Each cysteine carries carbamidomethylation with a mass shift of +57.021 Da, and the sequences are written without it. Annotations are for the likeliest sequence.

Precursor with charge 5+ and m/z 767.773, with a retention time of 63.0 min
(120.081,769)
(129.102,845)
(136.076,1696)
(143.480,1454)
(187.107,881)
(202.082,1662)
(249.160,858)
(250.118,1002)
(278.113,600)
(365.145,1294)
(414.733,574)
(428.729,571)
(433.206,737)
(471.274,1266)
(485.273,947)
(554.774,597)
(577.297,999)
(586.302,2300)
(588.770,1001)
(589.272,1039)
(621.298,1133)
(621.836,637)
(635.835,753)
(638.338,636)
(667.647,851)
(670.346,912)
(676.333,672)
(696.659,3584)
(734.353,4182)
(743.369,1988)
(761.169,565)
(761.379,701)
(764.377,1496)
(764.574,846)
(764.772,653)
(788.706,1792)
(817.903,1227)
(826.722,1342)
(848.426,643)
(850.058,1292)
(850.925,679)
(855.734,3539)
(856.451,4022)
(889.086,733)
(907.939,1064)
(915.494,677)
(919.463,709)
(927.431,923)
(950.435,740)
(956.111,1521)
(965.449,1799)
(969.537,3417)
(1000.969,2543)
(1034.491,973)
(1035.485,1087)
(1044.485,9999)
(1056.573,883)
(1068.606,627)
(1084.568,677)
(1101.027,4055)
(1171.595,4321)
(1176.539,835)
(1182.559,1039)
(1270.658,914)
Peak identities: 621.298 (y4), 848.426 (y6 +NI), 919.463 (y7 +A), 1034.491 (y8 +D), 638.338 (y10^2 +LK), 764.377 (y12^2 +HD), 907.939 (y15^2 +DTA), 965.449 (y16^2 +D), 1000.969 (y17^2 +A), 667.647 (y17^3), 1044.485 (y18^2 +S), 696.659 (y18^3), 1101.027 (y19^2 +I), 734.353 (y19^3), 1182.559 (y20^2 +Y), 788.706 (y20^3), 826.722 (y21^3 +N), 855.734 (y22^3 +S), 956.111 (y25^3 +SDV), 743.369 (b7), 856.451 (b8 +L), 428.729 (b8^2), 969.537 (b9 +L), 485.273 (b9^2), 1056.573 (b10 +S), 1171.595 (b11 +D), 586.302 (b11^2), 1270.658 (b12 +V), 635.835 (b12^2), 817.903 (b15^2 +SNY), 1035.485 (y18-H2O^2), 577.297 (b11-H2O^2), 670.346 (b13-H2O^2), 187.107 (int VS), 202.082 (int SN), 250.118 (int NY-CO), 278.113 (int NY), 365.145 (int SNY), 136.076 (immonium Y)
Top candidate: ATDLRADLLSDVSNYISADDTAHDLKDANIDW[+31.9898]LR, strong
Modifications: dioxidation on W32
Molecular formula: C163H256N46O61
Monoisotopic mass: 3833.8344 Da
Cleavages seen: 19 of 33
Organism: Caenorhabditis elegans
Neutral mass: 3833.829 Da

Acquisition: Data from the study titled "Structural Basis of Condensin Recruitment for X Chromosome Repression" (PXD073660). The sample was obtained from Caenorhabditis elegans. The sample: treatment: BS3 cross-linking; dose: 0.5 mM BS3; extract: in-gel trypsin digest of cross-linked bands. Protein cleavage by trypsin. The experiment used Orbitrap Ascend as its mass spectrometer.